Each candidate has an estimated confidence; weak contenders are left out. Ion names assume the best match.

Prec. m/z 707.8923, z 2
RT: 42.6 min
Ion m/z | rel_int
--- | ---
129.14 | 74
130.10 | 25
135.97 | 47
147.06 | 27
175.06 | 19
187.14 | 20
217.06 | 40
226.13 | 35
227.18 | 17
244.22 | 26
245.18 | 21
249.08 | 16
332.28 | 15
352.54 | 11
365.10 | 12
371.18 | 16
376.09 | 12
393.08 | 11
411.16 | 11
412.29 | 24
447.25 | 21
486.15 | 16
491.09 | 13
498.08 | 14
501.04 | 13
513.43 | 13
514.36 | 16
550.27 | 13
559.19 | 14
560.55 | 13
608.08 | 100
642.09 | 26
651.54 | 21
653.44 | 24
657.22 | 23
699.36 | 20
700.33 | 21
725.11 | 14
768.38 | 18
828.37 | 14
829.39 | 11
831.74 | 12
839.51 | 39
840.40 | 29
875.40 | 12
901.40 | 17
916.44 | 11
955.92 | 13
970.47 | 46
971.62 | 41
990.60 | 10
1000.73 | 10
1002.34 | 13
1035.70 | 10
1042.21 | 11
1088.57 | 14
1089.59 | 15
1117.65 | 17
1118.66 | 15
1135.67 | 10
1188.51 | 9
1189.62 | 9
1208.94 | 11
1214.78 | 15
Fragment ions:
129.14	y1-H2O
147.06	y1
226.13	y2-H2O
244.22	y2
412.29	y4
608.08	y11++
651.54	y12++
653.44	y6
768.38	y7
839.51	y8
875.40	b8
970.47	y9
1117.65	y10
1118.66	y10 iso1
1214.78	y11
Likeliest peptide: LSPFMADIKPAPK
Estimated probability: 99%
Next best: none
Modified residues: none
Chemical formula: C66H107N15O17S
Theoretical neutral mass: 1413.7690 Da
Precursor neutral mass: 1413.770 Da
Residues the ladder does not order: P10-A11

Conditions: This sample is of Xenopus laevis origin. The sample: material: egg extract; extract: biotinylated H3.3 N-terminal tail peptide pull-down, streptavidin beads. Digestion: trypsin. Instrument: Orbitrap Fusion, HCD. Low-resolution MS/MS; allow 0.5 m/z on fragment masses.